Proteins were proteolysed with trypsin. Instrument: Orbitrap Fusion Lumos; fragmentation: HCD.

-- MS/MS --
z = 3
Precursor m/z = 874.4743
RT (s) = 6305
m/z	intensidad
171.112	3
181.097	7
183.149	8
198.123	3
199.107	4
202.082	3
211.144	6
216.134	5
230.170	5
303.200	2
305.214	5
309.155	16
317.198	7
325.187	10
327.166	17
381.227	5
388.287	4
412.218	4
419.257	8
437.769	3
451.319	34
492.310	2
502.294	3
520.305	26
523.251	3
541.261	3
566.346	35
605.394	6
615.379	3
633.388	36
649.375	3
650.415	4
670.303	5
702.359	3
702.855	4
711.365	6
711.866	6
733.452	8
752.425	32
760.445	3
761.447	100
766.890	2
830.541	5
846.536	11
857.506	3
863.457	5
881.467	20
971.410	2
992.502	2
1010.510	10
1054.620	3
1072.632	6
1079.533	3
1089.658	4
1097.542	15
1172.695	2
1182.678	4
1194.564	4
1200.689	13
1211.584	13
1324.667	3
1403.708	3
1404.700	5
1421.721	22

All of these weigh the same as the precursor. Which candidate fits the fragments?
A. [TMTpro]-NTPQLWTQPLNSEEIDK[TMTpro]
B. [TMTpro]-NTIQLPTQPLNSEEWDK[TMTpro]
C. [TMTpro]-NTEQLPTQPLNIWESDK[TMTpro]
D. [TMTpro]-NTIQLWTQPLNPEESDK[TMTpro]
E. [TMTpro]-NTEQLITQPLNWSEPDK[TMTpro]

It's B: [TMTpro]-NTIQLPTQPLNSEEWDK[TMTpro].

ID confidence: 99%
Marked peaks: 171.11: internal-PT-CO; 181.10: internal-PT-H2O; 183.15: internal-LP-CO; 199.11: internal-PT; 202.08: internal-NS; 211.14: internal-LP; 305.21: intact tag; 309.16: internal-PTQ-H2O; 325.19: internal-PLN; 327.17: internal-PTQ; 412.22: internal-PLNS; 419.26: b1+; 451.32: y1+; 492.31: a2+; 502.29: b2-H2O+; 520.31: b2+; 541.26: internal-PLNSE; 566.35: y2+; 605.39: a3+; 615.38: b3-H2O+; 633.39: b3+; 670.30: internal-PLNSEE; 702.36: y9-H2O++; 702.86: y9-NH3++; 711.37: y9++; 711.87: y9++ M+1; 733.45: a4+; 752.43: y3+; 761.45: b4+; 857.51: b5-NH3+; 863.46: y4-H2O+; 881.47: y4+; 992.50: y5-H2O+; 1010.51: y5+; 1054.62: b7-H2O+; 1072.63: b7+; 1079.53: y6-H2O+; 1097.54: y6+; 1172.70: a8+; 1182.68: b8-H2O+; 1194.56: y7-NH3+; 1200.69: b8+; 1211.58: y7+; 1324.67: y8+; 1403.71: y9-H2O+; 1404.70: y9-NH3+; 1421.72: y9+